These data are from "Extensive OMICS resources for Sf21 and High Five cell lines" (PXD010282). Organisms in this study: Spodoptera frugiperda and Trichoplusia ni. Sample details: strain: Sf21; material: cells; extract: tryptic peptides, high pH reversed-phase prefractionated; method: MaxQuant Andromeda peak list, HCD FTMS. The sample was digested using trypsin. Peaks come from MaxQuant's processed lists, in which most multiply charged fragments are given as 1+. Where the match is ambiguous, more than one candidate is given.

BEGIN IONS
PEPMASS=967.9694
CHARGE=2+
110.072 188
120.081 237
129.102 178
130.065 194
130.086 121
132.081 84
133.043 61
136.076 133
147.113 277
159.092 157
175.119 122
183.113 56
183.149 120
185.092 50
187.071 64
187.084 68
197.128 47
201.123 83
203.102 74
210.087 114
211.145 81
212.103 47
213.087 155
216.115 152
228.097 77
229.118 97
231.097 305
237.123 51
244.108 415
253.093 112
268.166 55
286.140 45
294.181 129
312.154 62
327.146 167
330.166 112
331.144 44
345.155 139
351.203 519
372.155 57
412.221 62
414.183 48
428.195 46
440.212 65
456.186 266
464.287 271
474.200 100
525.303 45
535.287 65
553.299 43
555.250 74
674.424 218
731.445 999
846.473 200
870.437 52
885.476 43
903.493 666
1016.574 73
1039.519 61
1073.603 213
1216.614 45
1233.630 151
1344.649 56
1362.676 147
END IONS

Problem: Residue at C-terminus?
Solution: Lysine [K].

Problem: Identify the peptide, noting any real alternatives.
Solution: GWTEVEC(cam)GIGN(deam)GPLLGFK
Confidence: 99%

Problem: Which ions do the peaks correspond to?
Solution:
imm F: 120.081
y1-H2O+: 129.102
y1-NH3+: 130.086
imm C(cam): 133.043
y1+: 147.113
imm W: 159.092
PL-CO internal: 183.149
EV-CO internal: 201.123
TE-CO internal: 203.102
PL internal: 211.145
TE-H2O internal: 213.087
a2+: 216.115
EV internal: 229.118
TE internal: 231.097
b2+: 244.108
GPL internal: 268.166
IGN(deam) internal: 286.140
y2+: 294.181
TEV-H2O internal: 312.154
b3-H2O+: 327.146
TEV internal: 330.166
C(cam)GI internal: 331.144
b3+: 345.155
y3+: 351.203
b4-H2O+: 456.186
y4+: 464.287
b4+: 474.200
y6+: 674.424
y7+: 731.445
y8+: 846.473
y9+: 903.493
y10+: 1016.574
y11+: 1073.603
y12-NH3+: 1216.614
y12+: 1233.630
y13+: 1362.676